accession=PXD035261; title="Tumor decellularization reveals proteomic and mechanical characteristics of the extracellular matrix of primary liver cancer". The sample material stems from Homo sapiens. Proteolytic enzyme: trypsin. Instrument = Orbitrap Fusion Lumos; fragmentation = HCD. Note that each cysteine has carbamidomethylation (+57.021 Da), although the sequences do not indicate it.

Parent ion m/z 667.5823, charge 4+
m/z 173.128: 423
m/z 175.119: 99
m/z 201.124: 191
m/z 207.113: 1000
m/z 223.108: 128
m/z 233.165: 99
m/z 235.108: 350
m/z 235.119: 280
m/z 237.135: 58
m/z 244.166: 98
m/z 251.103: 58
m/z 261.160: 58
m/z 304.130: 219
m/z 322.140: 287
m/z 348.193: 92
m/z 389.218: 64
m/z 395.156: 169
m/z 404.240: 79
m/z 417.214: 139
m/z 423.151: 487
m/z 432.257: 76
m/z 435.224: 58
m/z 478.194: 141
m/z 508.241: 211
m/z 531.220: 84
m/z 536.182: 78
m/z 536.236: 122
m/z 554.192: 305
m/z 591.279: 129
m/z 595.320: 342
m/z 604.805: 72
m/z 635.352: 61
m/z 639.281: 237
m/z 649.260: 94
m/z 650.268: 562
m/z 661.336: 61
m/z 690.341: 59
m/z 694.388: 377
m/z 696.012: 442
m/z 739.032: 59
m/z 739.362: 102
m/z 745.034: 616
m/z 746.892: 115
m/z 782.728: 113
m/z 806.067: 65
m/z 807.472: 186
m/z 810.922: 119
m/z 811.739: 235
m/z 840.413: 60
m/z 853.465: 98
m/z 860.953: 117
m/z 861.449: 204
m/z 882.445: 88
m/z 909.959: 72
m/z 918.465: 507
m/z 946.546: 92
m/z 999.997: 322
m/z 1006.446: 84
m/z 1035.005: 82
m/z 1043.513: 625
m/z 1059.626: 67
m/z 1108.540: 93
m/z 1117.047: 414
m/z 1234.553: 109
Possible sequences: {"AYSLFSYNTQGRDN[Deamidated]ELLVYKER": "highly likely"}
Chemical formula: C119H179N31O39
Calculated monoisotopic mass: 2666.2976 Da
Precursor error: +0.9 ppm
Share of listed intensity explained: 66%
Backbone bonds with an ion: 14 of 21
Protein match: Serum amyloid P-component (APCS, P02743)
Location: 65-86
Observed mass: 2666.300 Da
Peak annotations: 175.119 y1 | 432.257 y3 | 595.320 y4 | 694.388 y5 | 807.472 y6 | 404.240 y6²⁺ | 746.892 y12²⁺ | 810.922 y13²⁺ | 861.449 y14²⁺ | 918.465 y15²⁺ | 999.997 y16²⁺ | 1043.513 y17²⁺ | 696.012 y17³⁺ | 1117.047 y18²⁺ | 745.034 y18³⁺ | 782.728 y19³⁺ | 811.739 y20³⁺ | 235.108 b2 | 322.140 b3 | 435.224 b4 | 909.959 y15-NH3²⁺ | 1035.005 y17-NH3²⁺ | 1108.540 y18-NH3²⁺ | 304.130 b3-H2O | 417.214 b4-H2O | 207.113 a2 | 173.128 internal SL-CO | 201.124 internal SL | 223.108 internal YS-CO | 233.165 internal LF-CO | 251.103 internal YS | 261.160 internal LF | 348.193 internal SLF